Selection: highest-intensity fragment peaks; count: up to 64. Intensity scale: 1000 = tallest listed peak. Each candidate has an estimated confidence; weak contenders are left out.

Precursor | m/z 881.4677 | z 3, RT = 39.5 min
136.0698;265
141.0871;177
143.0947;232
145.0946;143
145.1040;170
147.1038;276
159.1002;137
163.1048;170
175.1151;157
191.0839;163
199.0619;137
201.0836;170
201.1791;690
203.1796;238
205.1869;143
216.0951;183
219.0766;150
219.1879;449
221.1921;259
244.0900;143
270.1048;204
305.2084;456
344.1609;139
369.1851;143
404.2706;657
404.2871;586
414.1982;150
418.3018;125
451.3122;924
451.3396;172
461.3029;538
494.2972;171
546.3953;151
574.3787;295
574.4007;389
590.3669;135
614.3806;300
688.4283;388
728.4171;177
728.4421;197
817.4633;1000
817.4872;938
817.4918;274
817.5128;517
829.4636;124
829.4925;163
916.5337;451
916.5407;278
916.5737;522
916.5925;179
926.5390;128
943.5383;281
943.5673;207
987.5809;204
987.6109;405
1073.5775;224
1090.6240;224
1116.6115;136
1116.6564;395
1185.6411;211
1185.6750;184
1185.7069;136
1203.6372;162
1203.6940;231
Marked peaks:
* 451.3122 = y1 +K(+304.21)
* 614.3806 = y2 +Y
* 728.4171 = y3 +N
* 829.4636 = y4 +T
* 404.2871 = b1 +(+304.21)-V
* 461.3029 = b2 +G
* 574.3787 = b3 +I
* 688.4283 = b4 +N
* 817.4633 = b5 +E
* 916.5407 = b6 +V
* 987.5809 = b7 +A
* 1116.6115 = b8 +E
* 1203.6372 = b9 +S
* 1073.5775 = y6-NH3
* 1185.6411 = b9-H2O
* 546.3953 = a3
* 414.1982 = internal-GINE
* 305.2084 = intact tag
Likeliest peptide: (+304.21)-VGINEVAESMM(+15.99)AFNTNYK(+304.21) (confidence 65%); alternatively (+304.21)-VGINEVAESM(+15.99)MAFNTNYK(+304.21) (confidence 35%)
Same sequence; the site is what is uncertain.

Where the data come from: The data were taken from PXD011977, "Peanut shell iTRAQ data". Sample source (organism): Arachis hypogaea. Conditions of this sample: run type: fraction series; material: shell; extract: high-pH reversed-phase peptide fraction; itraq channels: mixed treatment conditions. The peptides result from digestion with trypsin. The peptides were measured on TripleTOF 5600.